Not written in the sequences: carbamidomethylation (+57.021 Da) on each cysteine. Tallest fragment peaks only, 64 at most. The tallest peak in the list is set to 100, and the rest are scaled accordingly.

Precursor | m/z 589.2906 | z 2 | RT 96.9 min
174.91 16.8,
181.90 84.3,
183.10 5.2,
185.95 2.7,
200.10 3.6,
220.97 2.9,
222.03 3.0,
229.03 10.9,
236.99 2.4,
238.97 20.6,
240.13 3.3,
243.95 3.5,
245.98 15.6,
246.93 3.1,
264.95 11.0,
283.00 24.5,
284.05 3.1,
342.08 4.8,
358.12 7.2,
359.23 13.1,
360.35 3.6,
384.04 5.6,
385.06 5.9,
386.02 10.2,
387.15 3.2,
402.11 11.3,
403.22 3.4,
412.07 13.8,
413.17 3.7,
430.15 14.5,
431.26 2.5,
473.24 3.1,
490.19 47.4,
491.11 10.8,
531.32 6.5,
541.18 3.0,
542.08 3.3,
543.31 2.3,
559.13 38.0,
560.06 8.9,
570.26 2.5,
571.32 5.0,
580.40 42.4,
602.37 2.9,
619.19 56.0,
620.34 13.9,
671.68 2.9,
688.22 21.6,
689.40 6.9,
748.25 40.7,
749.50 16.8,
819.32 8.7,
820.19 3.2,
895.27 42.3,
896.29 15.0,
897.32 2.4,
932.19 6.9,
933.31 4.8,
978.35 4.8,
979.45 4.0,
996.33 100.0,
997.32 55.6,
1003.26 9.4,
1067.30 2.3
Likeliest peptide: QGPM[Oxidation]EIYPAR, 85%; else QGPM[Oxidation]EIPYAR, 10%
The peaks leave doubt about the order of one residue pair.
Chemical formula: C51H80N14O16S | Monoisotopic mass: 1176.5597 Da | Matched intensity: 45% | Cleavages seen: 6 of 9 | Protein match: Regulator (yehI, A0A9Q7ED86) | Position in protein: 732-741 | Neutral mass: 1176.567 Da | Order not fixed by the main ion series: Q1-G2, I6-P8
Interpreted peaks (best match): 174.91 [y1 +R], 245.98 [y2 +A], 619.19 [y5 +IYP], 748.25 [y6 +E], 895.27 [y7 +M[Oxidation]], 185.95 [b2 +QG], 283.00 [b3 +P], 430.15 [b4 +M[Oxidation]], 559.13 [b5 +E], 932.19 [b8 +IYP], 1003.26 [b9 +A], 229.03 [y2-NH3], 264.95 [b3-H2O], 412.07 [b4-H2O], 541.18 [b5-H2O], 542.08 [b5-NH3], 402.11 [a4], 580.40 [precursor-H2O^2], 413.17 [b4-H2O+i], 431.26 [b4+i], 560.06 [b5+i], 620.34 [y5+i], 896.29 [y7+i], 933.31 [b8+i]

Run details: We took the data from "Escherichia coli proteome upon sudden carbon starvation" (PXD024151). The origin of the sample is Escherichia coli. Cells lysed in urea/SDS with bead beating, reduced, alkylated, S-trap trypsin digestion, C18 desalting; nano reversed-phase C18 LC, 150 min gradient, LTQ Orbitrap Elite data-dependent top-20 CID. The sample: material: cells. The sample was digested using trypsin. Recorded with CID fragmentation (instrument: LTQ Orbitrap Elite). MS2 resolution: low (0.5 m/z tolerance).